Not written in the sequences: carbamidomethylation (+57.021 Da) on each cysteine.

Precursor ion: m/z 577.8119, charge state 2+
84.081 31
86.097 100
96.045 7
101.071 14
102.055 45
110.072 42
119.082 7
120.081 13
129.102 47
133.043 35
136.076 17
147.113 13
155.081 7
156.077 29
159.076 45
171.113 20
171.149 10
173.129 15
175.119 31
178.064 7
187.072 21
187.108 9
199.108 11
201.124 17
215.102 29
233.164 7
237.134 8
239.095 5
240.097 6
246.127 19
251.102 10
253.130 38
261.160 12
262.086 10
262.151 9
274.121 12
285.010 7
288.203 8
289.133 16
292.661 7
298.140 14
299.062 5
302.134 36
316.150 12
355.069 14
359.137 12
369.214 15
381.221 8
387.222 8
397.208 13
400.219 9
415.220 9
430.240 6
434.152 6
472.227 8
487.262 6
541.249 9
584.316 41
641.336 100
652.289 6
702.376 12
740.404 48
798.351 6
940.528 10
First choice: VDSLVGPGPASR
Confidence: very strong, 99%
Modifications: none
Formula: C49H83N15O17
Theoretical neutral mass: 1153.6091 Da
Explained intensity: 40%
From protein: Endosialin (CD248, A0A8C0NMR2)
Residues: 70-81
Observed mass: 1153.609 Da
Stretches of unproven order: V1-D2, P9-A10
Fragment annotation: 86.097 immonium L/I, 175.119 y(1), 187.108 a(2), 215.102 b(2), 262.151 y(2), 292.661 y(6)²⁺, 298.140 internal DSL-H2O, 302.134 b(3), 316.150 internal DSL, 387.222 a(4), 397.208 b(4)-H2O, 415.220 b(4), 430.240 y(4), 487.262 y(5), 584.316 y(6), 641.336 y(7), 740.404 y(8), 940.528 y(10)

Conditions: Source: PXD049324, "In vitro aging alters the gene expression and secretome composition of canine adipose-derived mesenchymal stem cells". Organism(s): Canis lupus familiaris. Experimental condition: strain: adipose-derived mesenchymal stem cells; material: secretome (conditioned culture medium); health: healthy donor; medium: serum-free DMEM low glucose, 48 h; extract: TCA/deoxycholate protein precipitation, trypsin digest. Digestion protease: trypsin. The instrument used was Q Exactive Plus.